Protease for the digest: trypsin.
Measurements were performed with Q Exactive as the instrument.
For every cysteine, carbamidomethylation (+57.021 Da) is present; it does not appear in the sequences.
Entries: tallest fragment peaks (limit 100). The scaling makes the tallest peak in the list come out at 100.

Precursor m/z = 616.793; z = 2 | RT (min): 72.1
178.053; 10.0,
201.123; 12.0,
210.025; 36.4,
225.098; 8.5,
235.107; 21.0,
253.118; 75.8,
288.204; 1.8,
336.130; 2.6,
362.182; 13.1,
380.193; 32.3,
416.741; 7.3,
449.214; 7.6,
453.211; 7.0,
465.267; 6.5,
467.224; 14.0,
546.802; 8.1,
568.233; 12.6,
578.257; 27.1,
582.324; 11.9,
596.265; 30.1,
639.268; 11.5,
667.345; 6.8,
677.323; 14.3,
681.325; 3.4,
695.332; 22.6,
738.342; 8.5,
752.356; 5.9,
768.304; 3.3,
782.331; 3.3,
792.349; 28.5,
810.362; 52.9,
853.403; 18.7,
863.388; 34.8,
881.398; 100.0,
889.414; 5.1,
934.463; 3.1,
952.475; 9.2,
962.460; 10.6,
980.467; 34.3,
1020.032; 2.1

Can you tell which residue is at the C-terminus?
Serine (S)

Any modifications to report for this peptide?
No modification to report.

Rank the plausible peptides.
* ELHSEVDAVFS (confidence 99%)

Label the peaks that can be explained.
* 253.118 = y2
* 380.193 = b3
* 467.224 = b4
* 596.265 = b5
* 695.332 = b6
* 810.362 = b7
* 881.398 = b8
* 980.467 = b9
* 235.107 = y2-H2O
* 362.182 = b3-H2O
* 449.214 = b4-H2O
* 578.257 = b5-H2O
* 677.323 = b6-H2O
* 792.349 = b7-H2O
* 863.388 = b8-H2O
* 962.460 = b9-H2O
* 853.403 = a8
* 952.475 = a9
* 225.098 = int HS
* 453.211 = int HSEV

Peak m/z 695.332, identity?
For m/z 695.332, the assignment is b6: the first 6 residues (ELHSEV), charge 1+.